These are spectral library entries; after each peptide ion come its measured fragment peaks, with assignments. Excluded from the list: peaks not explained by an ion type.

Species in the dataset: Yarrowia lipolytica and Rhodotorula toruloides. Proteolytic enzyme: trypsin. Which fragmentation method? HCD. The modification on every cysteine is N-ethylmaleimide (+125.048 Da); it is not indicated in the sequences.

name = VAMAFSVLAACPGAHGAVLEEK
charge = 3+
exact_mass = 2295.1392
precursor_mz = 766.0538
# M/Z,I,annotation
110.070,13,imm. H
120.080,8,imm. F
129.101,14,y1-H2O
143.117,16,a2
147.112,7,y1
171.112,23,b2
203.085,10,int. AM
256.166,6,int. LAA
274.122,8,int. AMA
276.155,9,y2
300.190,7,int. SVL
302.153,26,b3
345.194,7,a4
373.190,9,b4
405.200,6,y3
554.293,41,y11^2
668.321,41,y12^2
703.840,33,y13^2
739.358,77,y14^2
745.406,14,y7
795.900,100,y15^2
845.438,33,y16^2
882.462,16,y8
888.949,61,y17^2
953.476,7,y18-H2O^2
962.486,62,y18^2
998.004,48,y19^2
1010.523,8,y10
1063.522,23,y20^2
1075.527,7,b21^2
1099.046,8,y21^2
1107.580,84,y11
1335.634,37,y12
1406.671,27,y13
1477.716,23,y14
1590.792,6,y15
Probability: 0.99